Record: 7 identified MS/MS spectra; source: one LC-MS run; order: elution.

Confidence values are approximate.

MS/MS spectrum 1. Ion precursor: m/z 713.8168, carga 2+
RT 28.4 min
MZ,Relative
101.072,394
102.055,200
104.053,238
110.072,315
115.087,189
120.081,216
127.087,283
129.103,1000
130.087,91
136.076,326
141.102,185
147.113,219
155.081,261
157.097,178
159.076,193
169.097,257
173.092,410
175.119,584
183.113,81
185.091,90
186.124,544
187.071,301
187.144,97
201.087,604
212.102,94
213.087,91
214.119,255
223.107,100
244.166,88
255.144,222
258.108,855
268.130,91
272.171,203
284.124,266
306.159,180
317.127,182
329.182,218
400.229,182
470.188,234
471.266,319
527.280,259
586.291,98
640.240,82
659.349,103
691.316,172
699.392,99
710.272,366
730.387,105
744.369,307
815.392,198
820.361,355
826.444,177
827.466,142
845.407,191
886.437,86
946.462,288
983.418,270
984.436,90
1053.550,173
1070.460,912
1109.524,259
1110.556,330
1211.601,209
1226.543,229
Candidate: AEGVSYEQQEMR
Estimated confidence: 0.99
Not ruled out: -
Modifications: none | Elemental formula: C58H91N17O23S
Peak annotations:
y1	175.119
y2	306.159
y5	691.316
y6	820.361
y7	983.418
y8	1070.460
y10	1226.543
b2	201.087
b3	258.108
a2	173.092
immonium Q	101.072
immonium E	102.055
immonium M	104.053
immonium Y	136.076

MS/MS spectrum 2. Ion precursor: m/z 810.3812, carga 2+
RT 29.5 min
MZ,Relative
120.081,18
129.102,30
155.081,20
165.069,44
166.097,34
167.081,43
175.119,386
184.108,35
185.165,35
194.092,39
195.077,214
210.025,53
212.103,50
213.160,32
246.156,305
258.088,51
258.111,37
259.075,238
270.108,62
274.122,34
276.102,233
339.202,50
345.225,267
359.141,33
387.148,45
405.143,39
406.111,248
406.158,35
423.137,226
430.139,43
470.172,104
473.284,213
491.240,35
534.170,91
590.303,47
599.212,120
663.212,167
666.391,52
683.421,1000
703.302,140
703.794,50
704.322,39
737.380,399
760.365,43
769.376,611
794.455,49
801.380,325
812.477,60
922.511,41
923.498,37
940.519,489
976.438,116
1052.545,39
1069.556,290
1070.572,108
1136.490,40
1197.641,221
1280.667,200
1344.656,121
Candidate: QM[Oxidation]M[Oxidation]QEEQPLQVAR
Estimated confidence: 0.99
Not ruled out: -
Modifications: oxidation on M2 and oxidation on M3 | Elemental formula: C65H110N20O24S2
Peak annotations:
y1	175.119
y2	246.156
y3	345.225
y4	473.284
y6	683.421
y8	940.519
y9	1069.556
y11	1344.656
b2	276.102
b3	423.137
y6-NH3	666.391
y7-NH3	794.455
y8-H2O	922.511
y8-NH3	923.498
y9-NH3	1052.545
y11-CH4SO	1280.667
b2-CH4SO	212.103
b2-H2O	258.088
b2-NH3	259.075
b3-CH4SO	359.141
b3-NH3	406.111
b4-NH3	534.170
b5-NH3	663.212
prec-H2O^2	801.380
QE internal	258.111
QPL internal	339.202
QEE internal	387.148
M[Oxidation]QE internal	405.143

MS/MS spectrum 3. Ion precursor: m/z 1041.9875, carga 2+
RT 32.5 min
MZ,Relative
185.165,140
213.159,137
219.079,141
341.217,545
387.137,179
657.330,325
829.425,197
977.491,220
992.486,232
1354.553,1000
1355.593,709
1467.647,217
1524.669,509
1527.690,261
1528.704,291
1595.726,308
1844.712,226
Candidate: VLQM[Oxidation]AGISDC[Carbamidomethyl]YTASQGHTK
Estimated confidence: 0.99
Not ruled out: -
Modifications: oxidation on M4 and carbamidomethylation on C10 | Elemental formula: C86H139N25O31S2
Peak annotations:
y6	657.330
y9	992.486
y12	1354.553
y13	1467.647
y14	1524.669
b2	213.159
b3	341.217
b12	1355.593
a2	185.165
M[Oxidation]A internal	219.079

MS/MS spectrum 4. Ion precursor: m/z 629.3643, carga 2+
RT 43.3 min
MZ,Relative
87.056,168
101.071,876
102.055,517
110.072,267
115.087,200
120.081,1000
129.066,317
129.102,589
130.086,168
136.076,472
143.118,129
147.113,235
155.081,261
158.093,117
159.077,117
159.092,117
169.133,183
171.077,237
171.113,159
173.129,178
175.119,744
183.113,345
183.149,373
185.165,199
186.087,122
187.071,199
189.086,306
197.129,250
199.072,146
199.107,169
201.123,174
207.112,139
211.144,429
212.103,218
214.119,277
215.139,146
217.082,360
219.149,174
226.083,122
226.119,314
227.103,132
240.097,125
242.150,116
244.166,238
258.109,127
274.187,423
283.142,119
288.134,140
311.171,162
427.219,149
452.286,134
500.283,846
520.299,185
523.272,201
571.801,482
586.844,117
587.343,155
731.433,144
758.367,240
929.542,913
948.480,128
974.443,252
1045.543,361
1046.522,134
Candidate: VTQPTSGLSVIR
Estimated confidence: 0.90
Not ruled out: -
Modifications: none | Elemental formula: C54H96N16O18
Peak annotations:
y1	175.119
y7	731.433
y9	929.542
b2	201.123
y1-NH3	158.093
y10-H2O^2	520.299
b2-H2O	183.113
b3-H2O	311.171
a2	173.129
immonium Q	101.071

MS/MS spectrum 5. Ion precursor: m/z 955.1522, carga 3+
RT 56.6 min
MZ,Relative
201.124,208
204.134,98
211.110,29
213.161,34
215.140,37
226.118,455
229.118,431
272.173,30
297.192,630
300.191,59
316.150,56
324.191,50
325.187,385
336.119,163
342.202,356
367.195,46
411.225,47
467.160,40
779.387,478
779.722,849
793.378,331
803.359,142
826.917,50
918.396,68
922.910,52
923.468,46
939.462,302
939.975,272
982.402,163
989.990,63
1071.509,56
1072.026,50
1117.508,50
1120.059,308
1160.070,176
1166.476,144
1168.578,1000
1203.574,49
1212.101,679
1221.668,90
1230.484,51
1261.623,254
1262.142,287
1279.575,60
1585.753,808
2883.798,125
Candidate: EVLVSPPYTPENC[Carbamidomethyl]RPPPGQTTSALPR
Estimated confidence: 0.90
Not ruled out: -
Modifications: carbamidomethylation on C13 | Elemental formula: C125H199N35O40S
Peak annotations:
y2	272.173
y12	1221.668
y17^2	939.462
y18^2	989.990
y19^2	1071.509
y20^2	1120.059
y21^2	1168.578
y22^2	1212.101
y23^2	1261.623
b2	229.118
b3	342.202
y21-NH3^2	1160.070
y22-NH3^2	1203.574
b2-H2O	211.110
b3-H2O	324.191
a2	201.124
VL internal	213.161
LVS internal	300.191

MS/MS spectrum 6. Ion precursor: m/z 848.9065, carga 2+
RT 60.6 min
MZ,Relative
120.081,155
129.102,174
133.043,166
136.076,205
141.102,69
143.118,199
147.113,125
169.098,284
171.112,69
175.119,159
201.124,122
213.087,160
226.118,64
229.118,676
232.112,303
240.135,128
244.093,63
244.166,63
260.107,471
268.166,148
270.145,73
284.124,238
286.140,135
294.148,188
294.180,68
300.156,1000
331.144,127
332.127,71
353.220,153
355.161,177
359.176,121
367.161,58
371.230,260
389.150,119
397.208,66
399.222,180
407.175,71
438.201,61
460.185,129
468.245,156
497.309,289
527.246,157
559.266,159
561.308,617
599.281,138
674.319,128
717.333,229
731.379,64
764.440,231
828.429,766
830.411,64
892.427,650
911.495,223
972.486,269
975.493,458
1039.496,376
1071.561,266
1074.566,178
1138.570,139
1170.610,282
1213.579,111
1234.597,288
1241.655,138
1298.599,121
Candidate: LDAVC[Carbamidomethyl]VFPSM[Oxidation]PAVM[Oxidation]K
Estimated confidence: 0.90
Not ruled out: -
Modifications: carbamidomethylation on C5, oxidation on M10 and oxidation on M14 | Elemental formula: C74H121N17O22S3
Peak annotations:
y1	147.113
y2	294.148
y5	561.308
y8	892.427
y9	1039.496
y10	1138.570
y11	1298.599
b2	229.118
b3	300.156
b4	399.222
y1-H2O	129.102
y5-CH4SO	497.309
y7-CH4SO	731.379
y8-CH4SO	828.429
y8-NH3^2	438.201
y9-CH4SO	975.493
y10-CH4SO	1074.566
y11-CH4SO	1234.597
a2	201.124
a4	371.230
PAV internal	268.166
DAV internal	286.140
AVC[Carbamidomethyl] internal	331.144
PSM[Oxidation] internal	332.127
VC[Carbamidomethyl]V internal	359.176
C[Carbamidomethyl]VF internal	407.175
immonium F	120.081
immonium C(cam)	133.043

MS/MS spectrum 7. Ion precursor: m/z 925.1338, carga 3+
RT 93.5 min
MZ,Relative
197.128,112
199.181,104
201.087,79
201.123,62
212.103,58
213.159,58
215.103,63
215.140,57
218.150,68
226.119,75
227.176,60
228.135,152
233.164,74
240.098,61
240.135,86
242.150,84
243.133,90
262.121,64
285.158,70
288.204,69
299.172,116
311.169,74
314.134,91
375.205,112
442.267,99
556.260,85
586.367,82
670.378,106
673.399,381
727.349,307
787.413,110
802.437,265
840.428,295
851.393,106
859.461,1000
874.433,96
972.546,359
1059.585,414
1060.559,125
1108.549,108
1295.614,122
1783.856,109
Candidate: LNAYQHIPTLEDGDFSLGESNAILR
Estimated confidence: 0.90
Not ruled out: -
Modifications: none | Elemental formula: C122H189N33O41
Peak annotations:
y2	288.204
y5	586.367
y6	673.399
y7	802.437
y8	859.461
y9	972.546
y10	1059.585
b2	228.135
b3	299.172
b6	727.349
b7	840.428
b16-H2O	1783.856
TL-H2O internal	197.128
IL-CO internal	199.181
SL internal	201.123
TL internal	215.140
IL internal	227.176
LE internal	243.133
PTLED internal	556.260

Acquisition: organism=Phaeocystis antarctica. The enzyme used for digestion was trypsin. Recorded on Q Exactive.